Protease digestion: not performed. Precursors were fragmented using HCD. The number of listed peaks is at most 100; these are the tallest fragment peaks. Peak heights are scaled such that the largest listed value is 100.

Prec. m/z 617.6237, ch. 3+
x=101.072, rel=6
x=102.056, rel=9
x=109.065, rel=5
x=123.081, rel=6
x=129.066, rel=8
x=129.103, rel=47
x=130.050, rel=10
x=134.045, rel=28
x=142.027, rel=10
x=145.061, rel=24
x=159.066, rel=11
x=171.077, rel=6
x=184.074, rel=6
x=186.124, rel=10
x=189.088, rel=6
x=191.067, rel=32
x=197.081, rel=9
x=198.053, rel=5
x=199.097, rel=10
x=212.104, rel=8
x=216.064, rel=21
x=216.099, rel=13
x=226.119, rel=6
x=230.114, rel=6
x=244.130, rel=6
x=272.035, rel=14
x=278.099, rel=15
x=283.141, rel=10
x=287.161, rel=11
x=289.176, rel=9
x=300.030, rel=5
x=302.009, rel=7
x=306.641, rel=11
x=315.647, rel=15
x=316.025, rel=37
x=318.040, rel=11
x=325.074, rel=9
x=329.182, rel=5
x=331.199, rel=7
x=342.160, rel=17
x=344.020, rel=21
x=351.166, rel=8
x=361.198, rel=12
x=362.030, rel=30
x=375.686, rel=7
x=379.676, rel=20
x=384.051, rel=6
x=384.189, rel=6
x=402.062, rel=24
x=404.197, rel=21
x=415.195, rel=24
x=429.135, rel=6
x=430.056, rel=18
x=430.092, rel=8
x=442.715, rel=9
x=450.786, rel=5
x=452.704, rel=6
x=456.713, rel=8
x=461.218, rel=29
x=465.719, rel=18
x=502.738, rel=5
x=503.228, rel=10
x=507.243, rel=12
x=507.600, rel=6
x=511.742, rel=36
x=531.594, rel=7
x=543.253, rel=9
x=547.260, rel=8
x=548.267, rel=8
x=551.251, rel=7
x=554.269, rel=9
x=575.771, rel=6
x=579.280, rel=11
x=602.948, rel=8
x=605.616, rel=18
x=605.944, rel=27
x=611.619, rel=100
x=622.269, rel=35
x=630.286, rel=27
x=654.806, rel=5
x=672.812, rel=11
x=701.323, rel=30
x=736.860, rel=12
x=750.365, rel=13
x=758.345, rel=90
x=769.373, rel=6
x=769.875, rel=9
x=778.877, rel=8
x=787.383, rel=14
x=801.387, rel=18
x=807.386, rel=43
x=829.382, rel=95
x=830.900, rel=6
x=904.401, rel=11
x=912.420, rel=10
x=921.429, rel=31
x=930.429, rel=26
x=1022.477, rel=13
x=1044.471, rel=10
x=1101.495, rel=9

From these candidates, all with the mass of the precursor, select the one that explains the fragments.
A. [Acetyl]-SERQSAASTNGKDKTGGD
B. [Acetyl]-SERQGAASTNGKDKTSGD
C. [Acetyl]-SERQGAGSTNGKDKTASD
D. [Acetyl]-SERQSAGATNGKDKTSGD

Pick D, [Acetyl]-SERQSAGATNGKDKTSGD. Matched b and y ions by option: 12 for A, 27 for B, 5 for C and 35 for D.

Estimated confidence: very strong
Peaks accounted for: 101.072 = Imm-Q | 102.056 = a1 | 129.066 = internal AG | 130.050 = b1 | 134.045 = y1 | 145.061 = internal SG | 171.077 = internal TS-H2O | 186.124 = internal GK | 189.088 = internal TS | 191.067 = y2 | 199.097 = b3-H2O^2+ | 212.104 = internal GAT-H2O | 216.099 = internal QS | 230.114 = internal GAT | 244.130 = internal KD | 278.099 = y3 | 306.641 = b5-H2O^2+ | 315.647 = b5^2+ | 342.160 = b6-H2O^2+ | 351.166 = b6^2+ | 375.686 = y7^2+ | 379.676 = b7^2+ | 404.197 = y8^2+ | 415.195 = b3 | 452.704 = y9-NH3^2+ | 456.713 = b9-H2O^2+ | 461.218 = y9^2+ | 465.719 = b9^2+ | 502.738 = y10-H2O^2+ | 503.228 = y10-NH3^2+ | 507.243 = y5 | 511.742 = y10^2+ | 531.594 = y16^3+ | 543.253 = b4 | 547.260 = y11^2+ | 551.251 = b11^2+ | 575.771 = y12^2+ | 611.619 = precursor-H2O^3+ | 622.269 = y6 | 630.286 = b5 | 654.806 = y14^2+ | 672.812 = b13^2+ | 701.323 = b6 | 736.860 = b14^2+ | 750.365 = y7 | 758.345 = b7 | 778.877 = b15-NH3^2+ | 787.383 = b15^2+ | 801.387 = a8 | 807.386 = y8 | 829.382 = b8 | 830.900 = b16^2+ | 904.401 = y9-NH3 | 912.420 = b9-H2O | 921.429 = y9 | 930.429 = b9 | 1022.477 = y10 | 1044.471 = b10 | 1101.495 = b11